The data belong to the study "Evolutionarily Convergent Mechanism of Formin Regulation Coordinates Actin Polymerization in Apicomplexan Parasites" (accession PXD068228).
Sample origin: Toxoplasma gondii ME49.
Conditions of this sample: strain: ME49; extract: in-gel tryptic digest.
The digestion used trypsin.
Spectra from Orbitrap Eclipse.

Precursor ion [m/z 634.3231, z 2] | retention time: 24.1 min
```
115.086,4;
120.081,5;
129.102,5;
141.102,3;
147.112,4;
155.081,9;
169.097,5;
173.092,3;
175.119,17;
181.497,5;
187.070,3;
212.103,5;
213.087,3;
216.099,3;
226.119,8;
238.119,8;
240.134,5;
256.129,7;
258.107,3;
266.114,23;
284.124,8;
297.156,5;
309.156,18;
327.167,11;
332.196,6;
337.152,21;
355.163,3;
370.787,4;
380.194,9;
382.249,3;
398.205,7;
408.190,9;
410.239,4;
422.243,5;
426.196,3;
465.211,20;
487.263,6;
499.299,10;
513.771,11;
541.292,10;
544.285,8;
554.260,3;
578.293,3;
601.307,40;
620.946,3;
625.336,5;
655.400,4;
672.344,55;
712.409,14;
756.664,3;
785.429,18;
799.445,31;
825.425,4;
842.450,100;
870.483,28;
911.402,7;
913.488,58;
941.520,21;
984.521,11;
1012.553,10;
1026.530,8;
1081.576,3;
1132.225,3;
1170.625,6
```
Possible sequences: {"EGPAAGLAGGPSQR": "99%"}
Monoisotopic mass: 1266.6317 Da
Matched intensity: 66%
From protein: Uncharacterized protein (TGME49_250700, A0A125YPU9)
Residues: 280-293
Protein's organism: Toxoplasma gondii
Order not shown by the fragments: E1-G2, P11-Q13
Assignments:
| m/z | ion |
|---|---|
| 141.102 | internal-PA-CO |
| 155.081 | internal-GP |
| 169.097 | internal-PA |
| 175.119 | y_1 |
| 187.070 | b_2 |
| 212.103 | internal-GGP |
| 216.099 | internal-SQ |
| 226.119 | internal-GPA |
| 240.134 | internal-PAA |
| 256.129 | a_3 |
| 266.114 | b_3-H2O |
| 284.124 | b_3 |
| 297.156 | internal-GPAA |
| 327.167 | a_4 |
| 337.152 | b_4-H2O |
| 355.163 | b_4 |
| 398.205 | a_5 |
| 408.190 | b_5-H2O |
| 410.239 | internal-PAAGL |
| 426.196 | b_5 |
| 465.211 | b_6-H2O |
| 487.263 | y_4 |
| 541.292 | y_12²⁺ |
| 544.285 | y_5 |
| 578.293 | b_7-H2O |
| 601.307 | y_6 |
| 672.344 | y_7 |
| 785.429 | y_8 |
| 825.425 | y_9-NH3 |
| 842.450 | y_9 |
| 913.488 | y_10 |
| 984.521 | y_11 |
| 1081.576 | y_12 |